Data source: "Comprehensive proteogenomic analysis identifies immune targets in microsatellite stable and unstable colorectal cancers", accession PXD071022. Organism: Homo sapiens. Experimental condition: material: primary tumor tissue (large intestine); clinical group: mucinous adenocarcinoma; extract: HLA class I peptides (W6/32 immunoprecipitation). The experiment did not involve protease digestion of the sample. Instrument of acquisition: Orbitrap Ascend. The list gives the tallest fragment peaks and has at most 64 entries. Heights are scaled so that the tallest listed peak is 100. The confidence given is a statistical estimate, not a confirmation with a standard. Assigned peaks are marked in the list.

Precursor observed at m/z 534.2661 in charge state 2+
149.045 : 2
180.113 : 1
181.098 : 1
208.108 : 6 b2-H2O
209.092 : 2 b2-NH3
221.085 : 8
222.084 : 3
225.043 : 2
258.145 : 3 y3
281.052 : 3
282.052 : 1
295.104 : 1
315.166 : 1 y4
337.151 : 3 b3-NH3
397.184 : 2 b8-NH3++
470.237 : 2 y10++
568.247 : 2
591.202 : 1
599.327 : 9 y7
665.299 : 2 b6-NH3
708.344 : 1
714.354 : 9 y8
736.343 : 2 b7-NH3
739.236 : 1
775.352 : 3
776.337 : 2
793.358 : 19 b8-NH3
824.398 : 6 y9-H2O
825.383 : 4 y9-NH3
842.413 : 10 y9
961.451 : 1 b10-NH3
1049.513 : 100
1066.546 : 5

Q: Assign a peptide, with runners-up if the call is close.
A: QPQDGRAGPAA
ID confidence: 0.99

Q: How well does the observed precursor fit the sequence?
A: The computed m/z is 534.2651; the error is therefore +1.9 ppm.

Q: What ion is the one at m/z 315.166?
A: m/z 315.166 = y4; the last 4 residues (GPAA), charge 1+.

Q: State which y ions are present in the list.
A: y3, y4, y7, y8, y9 and y10.